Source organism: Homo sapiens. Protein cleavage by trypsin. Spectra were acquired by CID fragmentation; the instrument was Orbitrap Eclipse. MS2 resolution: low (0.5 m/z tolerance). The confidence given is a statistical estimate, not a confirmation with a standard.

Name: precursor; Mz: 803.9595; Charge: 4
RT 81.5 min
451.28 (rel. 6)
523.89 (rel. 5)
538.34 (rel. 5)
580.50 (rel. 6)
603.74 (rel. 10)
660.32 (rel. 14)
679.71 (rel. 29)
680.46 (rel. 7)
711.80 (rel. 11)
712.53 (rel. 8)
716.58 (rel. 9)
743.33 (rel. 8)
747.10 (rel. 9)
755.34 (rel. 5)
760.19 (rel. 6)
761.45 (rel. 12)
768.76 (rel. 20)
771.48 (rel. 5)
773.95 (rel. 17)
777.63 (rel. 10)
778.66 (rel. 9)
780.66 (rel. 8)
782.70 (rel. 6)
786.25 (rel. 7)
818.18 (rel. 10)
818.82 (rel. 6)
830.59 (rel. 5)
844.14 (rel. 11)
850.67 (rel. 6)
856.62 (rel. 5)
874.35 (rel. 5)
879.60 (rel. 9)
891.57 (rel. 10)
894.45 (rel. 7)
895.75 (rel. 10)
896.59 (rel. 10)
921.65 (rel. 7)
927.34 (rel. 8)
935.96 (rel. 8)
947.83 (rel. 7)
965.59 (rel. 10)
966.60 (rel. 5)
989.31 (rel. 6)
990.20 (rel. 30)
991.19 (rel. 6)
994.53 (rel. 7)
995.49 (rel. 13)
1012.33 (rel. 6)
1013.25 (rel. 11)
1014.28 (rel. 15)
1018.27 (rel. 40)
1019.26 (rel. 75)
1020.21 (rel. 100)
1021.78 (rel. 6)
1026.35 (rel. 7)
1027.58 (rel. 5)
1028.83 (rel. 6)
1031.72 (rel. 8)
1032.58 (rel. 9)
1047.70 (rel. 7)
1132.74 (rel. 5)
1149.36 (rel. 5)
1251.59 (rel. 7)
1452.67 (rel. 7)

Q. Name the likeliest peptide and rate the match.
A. {"(+304.21)-EVLDK(+304.21)NDMVELLGPRPFAEK(+304.21)": 0.99}

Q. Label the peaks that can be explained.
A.
y1 451.28
y2 580.50
b7^2 711.80
y10^2 716.58
b4-H2O 743.33
b4 761.45
b8^2 777.63
y16^3 or b9-H2O^2 818.18
y12^2 830.59
b10^2 891.57
y5 or y13^2 895.75
b12-H2O^2 995.49

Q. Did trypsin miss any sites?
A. Yes: after K5 (1 in all).

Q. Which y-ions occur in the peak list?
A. y1, y2, y10 and y12.